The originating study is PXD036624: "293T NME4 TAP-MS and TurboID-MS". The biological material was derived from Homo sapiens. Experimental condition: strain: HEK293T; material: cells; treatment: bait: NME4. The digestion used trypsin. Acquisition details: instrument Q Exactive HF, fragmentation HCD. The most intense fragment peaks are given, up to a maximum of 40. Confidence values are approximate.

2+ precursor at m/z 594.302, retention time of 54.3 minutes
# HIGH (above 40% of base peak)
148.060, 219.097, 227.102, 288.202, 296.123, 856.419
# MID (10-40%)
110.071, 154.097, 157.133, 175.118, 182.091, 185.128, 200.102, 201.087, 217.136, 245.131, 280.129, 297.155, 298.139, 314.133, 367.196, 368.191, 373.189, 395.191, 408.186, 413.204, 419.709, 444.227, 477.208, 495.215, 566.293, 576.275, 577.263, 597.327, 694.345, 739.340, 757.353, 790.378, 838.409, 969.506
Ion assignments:
148.060,y1 +E
219.097,y2 +A
245.131,b2 +ML
373.189,b3 +Q
444.227,b4 +A
757.353,b7 +PES
856.419,b8 +V
969.506,b9 +L
201.087,y2-18
739.340,b7-18
838.409,b8-18
217.136,a2
157.133,LA-28 internal
185.128,LA internal
200.102,QA internal
227.102,PE internal
280.129,APE-18 internal
296.123,PES-18 internal
297.155,QAP internal
298.139,APE internal
314.133,PES internal
413.204,PESV internal
Peptide: MLQAPESVLAE, probability 99%
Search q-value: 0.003 | Protein: Nucleoside diphosphate kinase, mitochondrial (NME4, O00746) | Taxon: Homo sapiens | Measured neutral mass: 1186.589 Da | Order taken from the database: M1-L2, P5-S7